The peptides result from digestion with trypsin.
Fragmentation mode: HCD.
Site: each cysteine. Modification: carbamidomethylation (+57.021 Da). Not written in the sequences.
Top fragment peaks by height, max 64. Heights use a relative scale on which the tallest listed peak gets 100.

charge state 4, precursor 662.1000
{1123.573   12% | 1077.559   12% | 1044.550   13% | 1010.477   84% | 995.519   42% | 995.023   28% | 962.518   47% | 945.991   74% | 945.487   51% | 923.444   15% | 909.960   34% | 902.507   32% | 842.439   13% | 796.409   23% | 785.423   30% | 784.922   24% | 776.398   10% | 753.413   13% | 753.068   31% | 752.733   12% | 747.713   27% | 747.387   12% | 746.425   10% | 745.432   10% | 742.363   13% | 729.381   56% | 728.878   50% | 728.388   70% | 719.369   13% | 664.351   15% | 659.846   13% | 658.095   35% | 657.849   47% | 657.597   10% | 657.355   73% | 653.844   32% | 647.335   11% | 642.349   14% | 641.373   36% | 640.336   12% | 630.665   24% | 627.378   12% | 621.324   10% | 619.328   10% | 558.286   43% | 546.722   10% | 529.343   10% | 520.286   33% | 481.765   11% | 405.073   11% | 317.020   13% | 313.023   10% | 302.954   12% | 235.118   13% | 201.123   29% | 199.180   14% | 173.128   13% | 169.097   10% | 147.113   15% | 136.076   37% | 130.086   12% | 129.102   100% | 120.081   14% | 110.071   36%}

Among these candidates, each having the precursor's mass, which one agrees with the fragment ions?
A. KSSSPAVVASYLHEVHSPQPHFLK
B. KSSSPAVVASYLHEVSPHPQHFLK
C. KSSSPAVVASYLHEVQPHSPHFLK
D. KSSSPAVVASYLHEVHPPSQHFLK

C
Looking at matched b and y ions, we get 16 for A, 15 for B, 19 for C and 15 for D.

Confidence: 99%
Ion assignments:
147.113,y1 +K
641.373,y5
962.518,y8 +PHS
481.765,y8++
659.846,y11++ +EVQ
728.388,y12++ +H
784.922,y13++ +L
909.960,y15++ +SY
945.487,y16++ +A
630.665,y16+++
995.023,y17++ +V
1044.550,y18++ +V
752.733,y20+++ +PA
558.286,b6
657.355,b7 +V
1077.559,b11
664.351,b13++ +LH
728.878,b14++ +E
842.439,b16++ +VQ
129.102,y1-H2O
130.086,y1-NH3
719.369,y12-H2O++
776.398,y13-NH3++
640.336,b7-NH3
657.597,p-H2O++++
657.849,p-NH3++++
169.097,internal PA
235.118,internal PH
110.071,immonium H
120.081,immonium F
136.076,immonium Y
658.095,p-NH3++++ isotope
729.381,b14++ isotope
753.068,y20+++ isotope
785.423,y13++ isotope
945.991,y16++ isotope
995.519,y17++ isotope